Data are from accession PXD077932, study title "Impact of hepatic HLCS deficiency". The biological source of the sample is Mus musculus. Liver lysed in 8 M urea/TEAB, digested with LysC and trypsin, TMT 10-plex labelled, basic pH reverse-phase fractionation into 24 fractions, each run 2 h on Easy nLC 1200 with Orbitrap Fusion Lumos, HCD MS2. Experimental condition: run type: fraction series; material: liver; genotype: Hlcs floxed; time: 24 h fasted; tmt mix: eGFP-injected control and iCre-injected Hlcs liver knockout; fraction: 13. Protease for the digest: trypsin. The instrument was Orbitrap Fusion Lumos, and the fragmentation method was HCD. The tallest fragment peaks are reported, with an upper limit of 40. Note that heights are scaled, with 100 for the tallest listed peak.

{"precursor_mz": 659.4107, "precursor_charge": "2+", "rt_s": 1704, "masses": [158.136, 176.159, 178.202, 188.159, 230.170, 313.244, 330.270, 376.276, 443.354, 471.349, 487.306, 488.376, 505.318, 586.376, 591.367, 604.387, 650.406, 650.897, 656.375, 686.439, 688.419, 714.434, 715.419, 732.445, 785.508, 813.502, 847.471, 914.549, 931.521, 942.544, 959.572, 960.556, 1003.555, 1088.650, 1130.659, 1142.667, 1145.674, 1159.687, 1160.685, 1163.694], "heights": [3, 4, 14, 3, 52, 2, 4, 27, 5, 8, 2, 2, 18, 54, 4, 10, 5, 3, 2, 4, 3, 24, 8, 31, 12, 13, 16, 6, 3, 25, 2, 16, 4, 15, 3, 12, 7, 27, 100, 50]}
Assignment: [TMT6plex]-KLDQVEK[TMT6plex]
Confidence: 0.65
Other candidates: K[TMT6plex]LDQVEK[TMT6plex], probability 0.30
Localization is not certain.
Taxon: Mus musculus
Fragment ions (best match): tag ion at 230.17 | a1 at 330.27 | y1 at 376.28 | a2 at 443.35 | b2 at 471.35 | y2-18 at 487.31 | y2 at 505.32 | b3 at 586.38 | y3 at 604.39 | parent-18^2 at 650.41 | parent-17^2 at 650.90 | a4 at 686.44 | b4 at 714.43 | y4-17 at 715.42 | y4 at 732.45 | a5 at 785.51 | b5 at 813.50 | y5 at 847.47 | a6 at 914.55 | b6 at 942.54 | y6 at 960.56